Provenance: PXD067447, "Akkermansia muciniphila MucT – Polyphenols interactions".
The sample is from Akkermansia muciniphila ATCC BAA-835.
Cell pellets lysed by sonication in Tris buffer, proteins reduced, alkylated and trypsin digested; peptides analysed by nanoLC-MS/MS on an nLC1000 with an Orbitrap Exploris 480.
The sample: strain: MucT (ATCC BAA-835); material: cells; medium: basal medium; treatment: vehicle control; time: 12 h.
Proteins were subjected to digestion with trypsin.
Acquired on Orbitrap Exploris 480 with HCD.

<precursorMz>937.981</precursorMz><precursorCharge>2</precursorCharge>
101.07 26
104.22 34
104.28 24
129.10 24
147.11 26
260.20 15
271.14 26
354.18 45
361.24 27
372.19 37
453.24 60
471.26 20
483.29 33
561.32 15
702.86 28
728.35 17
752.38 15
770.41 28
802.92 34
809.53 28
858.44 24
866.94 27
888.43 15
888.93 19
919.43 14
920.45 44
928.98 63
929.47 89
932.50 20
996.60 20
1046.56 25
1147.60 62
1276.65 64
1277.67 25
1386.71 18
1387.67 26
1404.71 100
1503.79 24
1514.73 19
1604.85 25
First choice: AAQTVQETNNTRAETIK
Estimated probability: 99%
Other possibilities: -
Modified residues: none | Elemental formula: C76H131N25O30 | Matched intensity: 78% | Backbone bonds with an ion: 12 of 16 | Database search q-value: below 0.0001 | Protein's organism: Akkermansia muciniphila
Ion assignments:
y12	1404.71
parent-NH3++	929.47
y11	1276.65
parent-H2O++	928.98
y10	1147.60
b5-H2O	453.24
b4-H2O	354.18
b4	372.19
y14++	802.92
y12++	702.86
y3	361.24
y15++	866.94
b3	271.14
immonium Q	101.07
y1	147.11
y12-NH3	1387.67
y9	1046.56
y14	1604.85
y1-H2O	129.10
y13	1503.79
y15-NH3++	858.44
y8	932.50
b5	471.26
b14	1514.73
y12-H2O	1386.71
b7	728.35
y5	561.32
y13++	752.38
y2	260.20